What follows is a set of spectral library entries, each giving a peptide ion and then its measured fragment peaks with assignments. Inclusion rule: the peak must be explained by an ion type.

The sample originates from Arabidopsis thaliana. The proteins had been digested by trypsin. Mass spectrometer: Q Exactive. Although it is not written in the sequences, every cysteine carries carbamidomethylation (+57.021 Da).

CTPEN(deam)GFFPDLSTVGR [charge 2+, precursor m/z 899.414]
{120.082, 445} immonium F
{171.114, 61} internal-TP-CO
{173.129, 53} internal-LS-CO
{175.120, 274} y1
{199.108, 295} internal-TP
{201.124, 117} internal-LS
{227.104, 366} internal-PE
{232.141, 123} y2
{234.092, 293} a2
{262.087, 131} b2
{320.124, 60} internal-N(deam)GF
{342.131, 188} internal-PEN(deam)
{399.154, 120} internal-PEN(deam)G
{519.291, 114} y5
{546.220, 57} internal-PEN(deam)GF
{632.375, 393} y6
{693.292, 52} internal-PEN(deam)GFF
{747.400, 58} y7
{768.876, 320} y14(2+)
{844.456, 999} y8
{991.526, 415} y9
{1138.584, 154} y10
{1195.615, 352} y11
{1310.643, 616} y12
{1536.742, 280} y14
Estimated confidence: very high

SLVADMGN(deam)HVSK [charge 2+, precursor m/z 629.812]
{129.103, 191} y1-H2O
{130.087, 84} y1-NH3
{143.119, 118} internal-VA-CO
{147.114, 138} y1
{159.077, 54} internal-AD-CO
{171.114, 109} internal-VA
{173.130, 999} a2
{187.073, 64} internal-AD
{201.125, 933} b2
{234.146, 172} y2
{237.137, 107} internal-HV
{286.141, 124} internal-VAD
{300.193, 238} b3
{310.117, 66} internal-GN(deam)H
{333.215, 61} y3
{441.159, 63} internal-MGN(deam)H
{470.275, 374} y4
{585.303, 95} y5
{642.324, 190} y6
{755.353, 54} y7-H2O
{773.368, 258} y7
{870.384, 85} y8-H2O
{888.392, 277} y8
{941.414, 143} y9-H2O
{959.434, 412} y9
{1040.490, 58} y10-H2O
{1058.500, 174} y10
Estimated confidence: very high

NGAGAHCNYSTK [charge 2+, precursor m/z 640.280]
{129.103, 966} y1-H2O
{130.087, 542} y1-NH3
{136.077, 280} immonium Y
{144.078, 179} a2
{147.114, 864} y1
{172.073, 999} b2
{226.083, 311} b3-NH3
{230.151, 235} y2-H2O
{243.110, 544} b3
{248.162, 653} y2
{283.104, 177} b4-NH3
{300.131, 195} b4
{335.194, 471} y3
{455.201, 641} y7(2+)
{491.206, 159} b6-NH3
{498.255, 161} y4
{508.228, 251} b6
{519.232, 384} y9(2+)
{554.747, 247} y10(2+)
{583.260, 406} y11(2+)
{612.300, 350} y5
{631.770, 459} p-NH3(2+)
{668.259, 162} b7
{772.333, 868} y6
{782.303, 228} b8
{909.392, 816} y7
{945.368, 204} b9
{980.422, 183} y8
{1014.381, 144} b10-H2O
{1037.458, 854} y9
Estimated confidence: very high

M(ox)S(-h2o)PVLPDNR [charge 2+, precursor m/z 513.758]
{169.135, 90} internal-PV-CO
{175.120, 259} y1
{189.070, 629} a2
{197.131, 154} internal-PV
{217.065, 526} b2
{272.136, 153} y2-NH3
{289.163, 999} y2
{310.214, 37} internal-PVL
{405.727, 50} y7(2+)
{484.218, 86} y4-NH3
{501.244, 266} y4
{526.274, 116} b5
{614.325, 170} y5
{713.396, 49} y6
{738.352, 390} b7
{793.431, 41} y7-NH3
{810.451, 736} y7
Estimated confidence: high